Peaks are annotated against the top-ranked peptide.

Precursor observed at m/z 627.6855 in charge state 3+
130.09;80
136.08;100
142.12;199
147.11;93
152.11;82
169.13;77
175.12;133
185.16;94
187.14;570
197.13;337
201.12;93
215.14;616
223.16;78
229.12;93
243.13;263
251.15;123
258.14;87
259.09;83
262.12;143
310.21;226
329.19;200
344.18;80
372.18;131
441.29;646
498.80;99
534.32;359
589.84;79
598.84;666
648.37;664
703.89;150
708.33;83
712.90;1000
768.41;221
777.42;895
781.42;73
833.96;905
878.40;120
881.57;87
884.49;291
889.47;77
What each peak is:
175.12: y1
187.14: a2
197.13: b2-18
201.12: internal-EV-28
215.14: b2
229.12: internal-EV
243.13: internal-LE
259.09: internal-EE
310.21: b3-18
329.19: y3
344.18: internal-TLE
372.18: internal-LEE
441.29: y8(2+)
498.80: y9(2+)
534.32: y10(2+)
589.84: y11-18(2+)
598.84: y11(2+)
648.37: y12(2+)
703.89: y13-18(2+)
712.90: y13(2+)
768.41: b14-17(2+)
777.42: y14(2+)
833.96: y15(2+)
881.57: y8
884.49: y16(2+)
Best hit: LTLEEVEADALVLRPGR, confident
Modified residues: none; Elemental formula: C82H141N23O27; Monoisotopic mass: 1880.0367 Da; Order not fixed by the main ion series: A10-R14, P15-G16

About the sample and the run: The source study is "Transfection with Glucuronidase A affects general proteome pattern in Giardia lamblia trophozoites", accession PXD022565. Sample: Giardia duodenalis assemblage B. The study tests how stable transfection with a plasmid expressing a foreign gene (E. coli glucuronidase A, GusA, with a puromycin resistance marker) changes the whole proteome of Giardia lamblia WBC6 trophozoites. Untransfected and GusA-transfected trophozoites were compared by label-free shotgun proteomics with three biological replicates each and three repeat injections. Sample conditions: strain: WBC6; material: trophozoites; genotype: wild type (untransfected); medium: modified TYI-S-33. Cleaved with trypsin. Fragmentation: HCD; instrument: Q Exactive HF.